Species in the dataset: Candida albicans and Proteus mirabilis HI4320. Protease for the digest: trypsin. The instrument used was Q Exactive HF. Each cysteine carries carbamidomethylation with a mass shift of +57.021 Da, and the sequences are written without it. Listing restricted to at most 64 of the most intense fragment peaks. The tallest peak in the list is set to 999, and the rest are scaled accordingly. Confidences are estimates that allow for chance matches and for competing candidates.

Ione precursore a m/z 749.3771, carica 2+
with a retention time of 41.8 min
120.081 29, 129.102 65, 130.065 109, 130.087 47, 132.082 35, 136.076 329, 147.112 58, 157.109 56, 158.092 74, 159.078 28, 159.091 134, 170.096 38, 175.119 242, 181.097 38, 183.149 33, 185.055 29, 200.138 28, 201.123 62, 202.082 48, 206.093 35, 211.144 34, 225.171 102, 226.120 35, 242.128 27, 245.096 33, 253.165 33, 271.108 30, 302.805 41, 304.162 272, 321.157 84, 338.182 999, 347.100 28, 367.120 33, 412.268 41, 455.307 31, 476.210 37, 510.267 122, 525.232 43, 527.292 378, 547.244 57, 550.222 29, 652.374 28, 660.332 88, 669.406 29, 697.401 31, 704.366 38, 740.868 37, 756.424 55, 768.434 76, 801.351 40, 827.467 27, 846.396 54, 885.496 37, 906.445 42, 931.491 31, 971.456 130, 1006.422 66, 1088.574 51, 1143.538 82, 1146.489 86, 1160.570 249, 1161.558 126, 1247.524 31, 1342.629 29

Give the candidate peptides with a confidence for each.
RLAADGIAYNDYR (confidence 99%)

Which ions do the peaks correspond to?
136.076 imm. Y | 157.109 y(1)-H2O | 158.092 y(1)-NH3 | 175.119 y(1) | 253.165 b(2)-NH3 | 321.157 y(2)-NH3 | 338.182 y(2) | 412.268 b(4) | 510.267 b(5)-NH3 | 527.292 b(5) | 550.222 y(4)-NH3 | 669.406 a(7) | 697.401 b(7) | 740.868 precursor-NH3(2+) | 768.434 b(8) | 801.351 y(6) | 931.491 b(9) | 971.456 y(8) | 1143.538 b(11)-NH3 | 1160.570 b(11)
Likely also present: WTGM[Oxidation]CGELAGDER (2+, m/z 749.31): 304.162 y(2) | 476.210 y(4) | 547.244 y(5) | 660.332 y(6) | 846.396 y(8) | 1006.422 y(9)